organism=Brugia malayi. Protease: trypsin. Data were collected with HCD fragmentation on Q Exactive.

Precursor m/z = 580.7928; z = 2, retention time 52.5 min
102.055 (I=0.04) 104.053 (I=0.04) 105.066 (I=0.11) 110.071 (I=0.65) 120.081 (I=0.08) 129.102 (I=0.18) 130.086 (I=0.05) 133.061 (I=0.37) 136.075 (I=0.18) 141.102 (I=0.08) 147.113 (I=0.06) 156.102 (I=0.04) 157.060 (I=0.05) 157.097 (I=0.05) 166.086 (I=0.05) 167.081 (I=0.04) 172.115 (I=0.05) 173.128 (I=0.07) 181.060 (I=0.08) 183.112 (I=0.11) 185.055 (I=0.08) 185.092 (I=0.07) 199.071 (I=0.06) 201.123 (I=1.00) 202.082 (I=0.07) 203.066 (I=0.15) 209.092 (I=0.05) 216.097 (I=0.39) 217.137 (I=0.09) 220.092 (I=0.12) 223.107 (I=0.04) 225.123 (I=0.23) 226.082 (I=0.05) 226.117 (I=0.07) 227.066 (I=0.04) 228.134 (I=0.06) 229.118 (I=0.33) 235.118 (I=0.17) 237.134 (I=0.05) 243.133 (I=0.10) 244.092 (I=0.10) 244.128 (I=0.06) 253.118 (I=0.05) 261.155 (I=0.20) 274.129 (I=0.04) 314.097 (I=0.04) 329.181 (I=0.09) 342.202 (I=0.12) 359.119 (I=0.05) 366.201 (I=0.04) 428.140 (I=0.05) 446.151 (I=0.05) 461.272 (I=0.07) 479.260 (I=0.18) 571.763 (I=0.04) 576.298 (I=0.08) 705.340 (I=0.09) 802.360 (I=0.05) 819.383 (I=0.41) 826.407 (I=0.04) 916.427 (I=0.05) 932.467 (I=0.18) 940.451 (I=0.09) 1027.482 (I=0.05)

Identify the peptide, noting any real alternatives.
DLINEDSINK (prob. 99%)

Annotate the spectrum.
* 147.113 = y1
* 261.155 = y2
* 461.272 = y4
* 576.298 = y5
* 705.340 = y6
* 819.383 = y7
* 932.467 = y8
* 229.118 = b2
* 342.202 = b3
* 129.102 = y1-H2O
* 130.086 = y1-NH3
* 244.128 = y2-NH3
* 802.360 = y7-NH3
* 201.123 = a2
* 359.119 = int. NED
* 446.151 = int. NEDS
* 102.055 = imm E

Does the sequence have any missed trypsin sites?
None were missed.

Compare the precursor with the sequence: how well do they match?
Calculation gives m/z 580.7933, hence an error of -0.9 ppm.

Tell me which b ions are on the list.
b2 and b3.